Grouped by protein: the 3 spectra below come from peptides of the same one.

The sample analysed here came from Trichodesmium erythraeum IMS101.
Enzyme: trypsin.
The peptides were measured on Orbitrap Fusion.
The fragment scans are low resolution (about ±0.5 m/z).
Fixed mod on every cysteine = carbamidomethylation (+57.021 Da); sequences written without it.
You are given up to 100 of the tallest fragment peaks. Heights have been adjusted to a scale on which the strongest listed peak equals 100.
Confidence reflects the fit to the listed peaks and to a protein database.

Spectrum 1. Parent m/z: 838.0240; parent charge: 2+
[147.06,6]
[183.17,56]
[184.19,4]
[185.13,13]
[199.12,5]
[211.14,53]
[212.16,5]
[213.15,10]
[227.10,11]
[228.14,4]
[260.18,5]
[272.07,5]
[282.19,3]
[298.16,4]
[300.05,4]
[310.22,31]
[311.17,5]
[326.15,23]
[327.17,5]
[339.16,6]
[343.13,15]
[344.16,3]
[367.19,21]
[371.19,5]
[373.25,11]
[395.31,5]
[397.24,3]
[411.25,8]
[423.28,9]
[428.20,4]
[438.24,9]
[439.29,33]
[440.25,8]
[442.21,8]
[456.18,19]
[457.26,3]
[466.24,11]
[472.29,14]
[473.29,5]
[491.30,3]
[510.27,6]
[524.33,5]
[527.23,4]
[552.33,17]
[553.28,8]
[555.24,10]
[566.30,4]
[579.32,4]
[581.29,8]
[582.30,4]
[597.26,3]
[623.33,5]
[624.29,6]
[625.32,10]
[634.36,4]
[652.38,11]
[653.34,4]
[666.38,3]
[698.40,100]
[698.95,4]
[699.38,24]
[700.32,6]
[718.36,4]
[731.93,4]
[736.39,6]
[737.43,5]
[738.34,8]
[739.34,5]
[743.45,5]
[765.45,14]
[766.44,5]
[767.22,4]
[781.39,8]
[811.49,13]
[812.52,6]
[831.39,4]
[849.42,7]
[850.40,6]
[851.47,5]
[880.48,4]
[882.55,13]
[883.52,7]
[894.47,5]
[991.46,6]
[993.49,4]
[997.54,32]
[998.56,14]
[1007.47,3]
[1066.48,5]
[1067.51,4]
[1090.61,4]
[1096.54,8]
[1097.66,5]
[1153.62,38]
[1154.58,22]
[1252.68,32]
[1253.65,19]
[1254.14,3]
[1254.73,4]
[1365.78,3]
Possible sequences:
1. LVPIVGVDAIPEVLIK, confident
Peak labels: y1 147.06, a2 185.13, b2 213.15, y2 260.18, a3 282.19, b3 310.22, y3 373.25, a4 395.31, b4 423.28, y4 472.29, y4 isotope 473.29, b6 579.32, y6 698.40, y14++ 731.93, a8 765.45, y15++ 781.39, y7 811.49, y7 isotope 812.52, y8 882.55, y8 isotope 883.52, y9 997.54, y9 isotope 998.56, y10 1096.54, y10 isotope 1097.66, y11 1153.62, y11 isotope 1154.58, y12 1252.68, y12 isotope 1253.65, y13 1365.78

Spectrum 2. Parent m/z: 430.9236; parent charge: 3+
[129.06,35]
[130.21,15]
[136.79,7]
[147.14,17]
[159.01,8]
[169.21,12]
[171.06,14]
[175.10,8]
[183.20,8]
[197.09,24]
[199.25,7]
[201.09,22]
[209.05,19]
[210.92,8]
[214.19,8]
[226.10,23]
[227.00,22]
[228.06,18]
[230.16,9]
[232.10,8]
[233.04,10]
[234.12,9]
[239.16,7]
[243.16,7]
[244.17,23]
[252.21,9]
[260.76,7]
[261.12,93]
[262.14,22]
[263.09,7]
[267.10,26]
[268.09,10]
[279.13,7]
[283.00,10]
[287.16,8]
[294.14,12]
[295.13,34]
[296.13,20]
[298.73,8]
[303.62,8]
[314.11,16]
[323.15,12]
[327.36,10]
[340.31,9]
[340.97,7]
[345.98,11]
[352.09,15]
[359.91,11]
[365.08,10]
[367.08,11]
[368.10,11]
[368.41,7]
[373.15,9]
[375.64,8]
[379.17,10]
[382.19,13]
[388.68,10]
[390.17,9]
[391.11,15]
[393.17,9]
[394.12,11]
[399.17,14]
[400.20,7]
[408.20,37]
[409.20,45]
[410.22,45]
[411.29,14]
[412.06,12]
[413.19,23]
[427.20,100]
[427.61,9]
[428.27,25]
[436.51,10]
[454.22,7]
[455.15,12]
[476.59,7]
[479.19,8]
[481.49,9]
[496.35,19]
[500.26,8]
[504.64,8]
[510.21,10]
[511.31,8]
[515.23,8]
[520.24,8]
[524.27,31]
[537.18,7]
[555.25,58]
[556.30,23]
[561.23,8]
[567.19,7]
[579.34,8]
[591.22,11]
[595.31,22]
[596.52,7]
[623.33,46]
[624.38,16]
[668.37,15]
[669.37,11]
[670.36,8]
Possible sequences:
1. KANLPVIFFNK, confident
Peak labels: y1-H2O 129.06, y1 147.14, b4++ 214.19, y2-H2O 243.16, y2 261.12, b3 314.11, y3-H2O 390.17, y3-NH3 391.11, y3 408.20, b4-H2O 409.20, b4 427.20, b5 524.27, y4 555.25, y4 isotope 556.30, b6 623.33, b6 isotope 624.38, y5 668.37

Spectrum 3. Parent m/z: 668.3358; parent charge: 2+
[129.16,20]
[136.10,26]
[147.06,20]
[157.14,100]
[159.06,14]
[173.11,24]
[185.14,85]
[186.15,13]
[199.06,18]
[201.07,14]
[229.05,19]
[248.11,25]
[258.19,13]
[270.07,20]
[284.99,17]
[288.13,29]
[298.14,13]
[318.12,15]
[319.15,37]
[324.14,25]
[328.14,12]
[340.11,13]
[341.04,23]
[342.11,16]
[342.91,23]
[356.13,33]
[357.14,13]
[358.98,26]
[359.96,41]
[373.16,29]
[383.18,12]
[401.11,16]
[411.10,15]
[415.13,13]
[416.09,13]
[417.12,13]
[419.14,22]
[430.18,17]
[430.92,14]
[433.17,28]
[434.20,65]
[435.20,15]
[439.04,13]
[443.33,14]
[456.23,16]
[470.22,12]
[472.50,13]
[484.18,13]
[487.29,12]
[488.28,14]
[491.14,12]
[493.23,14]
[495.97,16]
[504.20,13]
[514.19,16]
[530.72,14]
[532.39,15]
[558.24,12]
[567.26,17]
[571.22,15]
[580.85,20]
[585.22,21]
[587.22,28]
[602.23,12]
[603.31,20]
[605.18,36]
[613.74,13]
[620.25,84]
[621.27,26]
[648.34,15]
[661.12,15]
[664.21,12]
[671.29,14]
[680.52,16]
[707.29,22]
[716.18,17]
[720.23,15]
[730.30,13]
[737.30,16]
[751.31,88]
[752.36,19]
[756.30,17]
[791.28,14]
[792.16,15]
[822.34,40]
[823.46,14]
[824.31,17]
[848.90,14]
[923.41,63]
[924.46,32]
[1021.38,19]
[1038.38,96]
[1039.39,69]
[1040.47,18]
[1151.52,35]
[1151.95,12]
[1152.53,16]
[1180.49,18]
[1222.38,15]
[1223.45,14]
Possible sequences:
1. LAIDTAMWDATK, confident
Peak labels: y1 147.06, a2 157.14, Imm-W 159.06, b2 185.14, y2 248.11, b3 298.14, y3 319.15, y4-NH3 417.12, y4 434.20, y4 isotope 435.20, b5 514.19, b6-H2O 567.26, b6 585.22, y5-H2O 602.23, y5 620.25, y5 isotope 621.27, y6 751.31, y6 isotope 752.36, y7 822.34, y7 isotope 823.46, y8 923.41, y8 isotope 924.46, y9-NH3 1021.38, y9 1038.38, y9 isotope 1039.39, y10 1151.52

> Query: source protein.
D-galactose/methyl-galactoside binding periplasmic protein MglB (Tery_0801, Q117V6).

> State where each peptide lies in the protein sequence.
KANLPVIFFNK (108-118), LAIDTAMWDATK (203-214), LVPIVGVDAIPEVLIK (259-274).

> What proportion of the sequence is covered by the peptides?
Sequence coverage is 11% (39 of 342 residues).